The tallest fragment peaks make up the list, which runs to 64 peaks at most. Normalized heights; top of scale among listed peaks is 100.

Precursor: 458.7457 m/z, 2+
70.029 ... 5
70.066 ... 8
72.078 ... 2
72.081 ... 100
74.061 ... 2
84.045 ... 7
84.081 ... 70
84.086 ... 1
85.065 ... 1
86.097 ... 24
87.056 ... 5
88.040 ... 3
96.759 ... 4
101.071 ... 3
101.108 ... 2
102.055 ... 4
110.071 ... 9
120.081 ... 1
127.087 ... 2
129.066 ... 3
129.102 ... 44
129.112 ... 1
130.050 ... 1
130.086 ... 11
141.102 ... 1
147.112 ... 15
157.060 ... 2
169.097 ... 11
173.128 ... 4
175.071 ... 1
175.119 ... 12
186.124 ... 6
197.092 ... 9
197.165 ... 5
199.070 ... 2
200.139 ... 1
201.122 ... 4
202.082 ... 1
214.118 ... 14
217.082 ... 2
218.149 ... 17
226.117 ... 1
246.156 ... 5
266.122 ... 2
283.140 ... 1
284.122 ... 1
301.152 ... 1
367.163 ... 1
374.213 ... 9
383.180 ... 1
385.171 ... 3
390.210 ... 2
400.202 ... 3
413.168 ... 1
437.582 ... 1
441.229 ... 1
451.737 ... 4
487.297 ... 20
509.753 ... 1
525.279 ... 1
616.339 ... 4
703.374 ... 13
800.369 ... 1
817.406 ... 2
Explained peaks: 175.119: y1, 246.156: y2, 374.213: y3, 487.297: y4, 616.339: y5, 703.374: y6, 817.406: y7, 214.118: b2, 301.152: b3, 400.202: y7-18^2+, 197.092: b2-17, 283.140: b3-18, 284.122: b3-17, 413.168: b4-17, 186.124: a2, 199.070: int SE-18, 202.082: int NS, 217.082: int SE, 72.081: immonium V, 84.045: immonium E-18, 86.097: immonium L/I, 87.056: immonium N, 101.071: immonium Q, 102.055: immonium E, 129.112: immonium R
Assignment: VNSELQAR, near certain
Modified residues: none | Mass error: -0.6 ppm | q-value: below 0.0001 | Neutral mass: 915.477 Da | Order taken from the database: none

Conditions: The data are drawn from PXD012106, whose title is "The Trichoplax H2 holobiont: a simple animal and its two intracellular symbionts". This sample is of Trichoplax sp. H2 origin. Recorded for this sample: material: whole animals. The protein sample was treated with trypsin for digestion. Instrument and fragmentation method: Q Exactive, HCD.